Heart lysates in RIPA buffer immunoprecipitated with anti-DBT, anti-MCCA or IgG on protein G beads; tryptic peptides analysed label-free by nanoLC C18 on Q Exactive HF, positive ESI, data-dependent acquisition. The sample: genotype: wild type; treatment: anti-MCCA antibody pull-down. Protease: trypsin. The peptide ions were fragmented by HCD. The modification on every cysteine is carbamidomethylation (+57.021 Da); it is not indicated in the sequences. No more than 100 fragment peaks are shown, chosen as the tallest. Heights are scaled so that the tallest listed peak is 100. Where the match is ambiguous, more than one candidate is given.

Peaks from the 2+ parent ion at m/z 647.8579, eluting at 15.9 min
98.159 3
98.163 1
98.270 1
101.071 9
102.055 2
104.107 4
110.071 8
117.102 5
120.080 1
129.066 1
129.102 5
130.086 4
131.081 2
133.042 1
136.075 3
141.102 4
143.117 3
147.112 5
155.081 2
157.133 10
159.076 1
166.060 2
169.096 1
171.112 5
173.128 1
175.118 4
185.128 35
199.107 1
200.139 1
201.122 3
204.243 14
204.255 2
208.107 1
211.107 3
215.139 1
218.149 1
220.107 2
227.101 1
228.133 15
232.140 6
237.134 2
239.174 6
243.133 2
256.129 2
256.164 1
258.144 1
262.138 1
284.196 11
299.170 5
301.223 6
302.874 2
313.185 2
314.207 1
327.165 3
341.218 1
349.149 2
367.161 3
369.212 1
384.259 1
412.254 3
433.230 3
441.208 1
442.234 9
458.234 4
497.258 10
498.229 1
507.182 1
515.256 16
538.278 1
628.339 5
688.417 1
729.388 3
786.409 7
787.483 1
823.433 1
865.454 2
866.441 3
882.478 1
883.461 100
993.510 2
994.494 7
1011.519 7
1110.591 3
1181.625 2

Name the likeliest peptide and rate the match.
* IAVQPGTLGPQ(+0.98)GR | 0.95

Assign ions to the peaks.
Imm-Q = 101.07, int(GT-CO) = 131.08, int(AV-CO) = 143.12, int(PG) = 155.08, a2 = 157.13, int(GT) = 159.08, int(AV) = 171.11, y1 = 175.12, b2 = 185.13, int(PQ(+0.98)-CO) = 199.11, int(VQ-CO) = 200.14, int(TL) = 215.14, int(PQ(+0.98)) = 227.10, int(VQ) = 228.13, y2 = 232.14, int(PGT) = 256.13, b3 = 284.20, int(AVQ) = 299.17, int(PGTL) = 369.21, a4 = 384.26, b4 = 412.25, y9-H2O++ = 433.23, y4-NH3 = 441.21, y9++ = 442.23, y4 = 458.23, y10-H2O++ = 497.26, y5-NH3 = 498.23, y5 = 515.26, y6 = 628.34, y7 = 729.39, y8 = 786.41, y9-H2O = 865.45, y9-NH3 = 866.44, y9 = 883.46, y10-H2O = 993.51, y10-NH3 = 994.49, y10 = 1011.52, y11 = 1110.59, y12 = 1181.63

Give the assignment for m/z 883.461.
It is y9 at m/z 883.461: the last 9 residues (PGTLGPQGR), charge 1+.

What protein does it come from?
Collagen alpha-2(IV) chain (Col4a2, P08122), residues 1392 to 1404.

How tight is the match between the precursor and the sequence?
Calculated m/z 647.8593 implies an error of -2.2 ppm.

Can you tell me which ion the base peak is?
mz=883.461; ion=y9; description=the last 9 residues (PGTLGPQGR), charge 1+